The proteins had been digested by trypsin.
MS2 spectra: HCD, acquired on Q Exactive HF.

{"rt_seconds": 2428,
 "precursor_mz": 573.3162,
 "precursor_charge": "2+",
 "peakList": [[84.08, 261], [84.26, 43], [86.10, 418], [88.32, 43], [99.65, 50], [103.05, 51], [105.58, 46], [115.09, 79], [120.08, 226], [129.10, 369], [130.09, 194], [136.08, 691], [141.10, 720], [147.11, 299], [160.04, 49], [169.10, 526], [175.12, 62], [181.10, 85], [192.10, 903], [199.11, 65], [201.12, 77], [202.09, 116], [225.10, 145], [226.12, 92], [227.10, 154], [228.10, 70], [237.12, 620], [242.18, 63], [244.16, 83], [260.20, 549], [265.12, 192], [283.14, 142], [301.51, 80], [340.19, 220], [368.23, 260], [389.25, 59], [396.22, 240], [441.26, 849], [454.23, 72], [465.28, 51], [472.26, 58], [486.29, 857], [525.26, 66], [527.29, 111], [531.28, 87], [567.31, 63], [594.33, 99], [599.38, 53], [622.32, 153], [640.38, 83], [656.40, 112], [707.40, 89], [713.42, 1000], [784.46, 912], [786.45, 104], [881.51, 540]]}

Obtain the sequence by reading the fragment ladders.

Precursor at m/z 573.3162 and 2+, hence neutral mass 1144.618 Da.

From a start of water plus a proton (19.018), the y ions read from the C-terminal end:
y1 147.11: +128.09 = K
y2 260.20: +113.09 = L/I
y3 389.25: +129.05 = E
y4 486.29: +97.04 = P
y5 599.38: +113.09 = L/I
y6 656.40: +57.02 = G
y7 713.42: +57.02 = G
y8 784.46: +71.04 = A
y9 881.51: +97.05 = P
Delta (MH+ - last y): 264.12 = possibly T + Y

These singly charged ions give only part of the sequence: [gap 264.12]PAGGLPELK. L = Leu or Ile.

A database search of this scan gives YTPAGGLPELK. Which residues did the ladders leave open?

264.12 = YT (calculated 264.111)
The whole peptide comes to 1144.613 Da, against 1144.618 measured.

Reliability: 0.99
Fragment annotation: 84.08 is imm K-17, 86.10 is imm L/I, 129.10 is y1-18, 130.09 is y1-17, 136.08 is imm Y, 141.10 is internal PA-28, 147.11 is y1, 169.10 is internal PA, 181.10 is internal TP-18, 199.11 is internal TP, 226.12 is internal PAG, 227.10 is internal PE, 237.12 is a2, 242.18 is y2-18, 260.20 is y2, 265.12 is b2, 283.14 is internal PAGG, 340.19 is internal LPE, 389.25 is y3, 396.22 is internal PAGGL, 441.26 is y9(2+), 486.29 is y4, 599.38 is y5, 656.40 is y6, 713.42 is y7, 784.46 is y8, 881.51 is y9